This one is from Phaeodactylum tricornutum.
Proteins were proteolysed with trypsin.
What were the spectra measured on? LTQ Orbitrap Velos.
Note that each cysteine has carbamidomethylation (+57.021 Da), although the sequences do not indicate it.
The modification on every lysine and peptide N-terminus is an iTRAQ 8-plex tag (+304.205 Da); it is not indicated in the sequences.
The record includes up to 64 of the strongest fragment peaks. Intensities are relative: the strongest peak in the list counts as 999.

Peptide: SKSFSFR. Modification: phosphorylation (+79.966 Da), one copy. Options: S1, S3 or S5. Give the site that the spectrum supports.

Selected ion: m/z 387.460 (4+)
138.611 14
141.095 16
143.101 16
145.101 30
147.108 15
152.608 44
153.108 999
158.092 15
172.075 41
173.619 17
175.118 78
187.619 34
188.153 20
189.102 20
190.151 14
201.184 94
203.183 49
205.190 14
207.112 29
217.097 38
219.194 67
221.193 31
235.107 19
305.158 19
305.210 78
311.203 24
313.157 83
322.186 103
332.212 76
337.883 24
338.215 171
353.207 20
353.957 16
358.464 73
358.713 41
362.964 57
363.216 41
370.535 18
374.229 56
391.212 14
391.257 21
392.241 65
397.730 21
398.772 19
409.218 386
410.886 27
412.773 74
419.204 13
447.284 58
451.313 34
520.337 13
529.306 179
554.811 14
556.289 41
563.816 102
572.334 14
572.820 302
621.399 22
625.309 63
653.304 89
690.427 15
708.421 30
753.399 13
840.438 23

S3 is the site: SKS(ph)FSFR. S3, not S1, is consistent with b1 at 392.241 and b2^2 at 412.773. It is S3, and not S5, that fits y3 at 409.218 and y4 at 556.289.

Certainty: 99%
Labelled peaks:
175.12  y1
322.19  y2
409.22  y3
556.29  y4
392.24  b1
412.77  b2^2
158.09  y1-NH3
305.16  y2-NH3
391.21  y3-H2O
625.31  y5-H3PO4
313.16  y5-H3PO4^2
529.31  y6-H3PO4^2
447.28  b3-H3PO4^2
362.96  precursor-H3PO4^4
305.21  intact tag
363.22  precursor-H3PO4^4 13C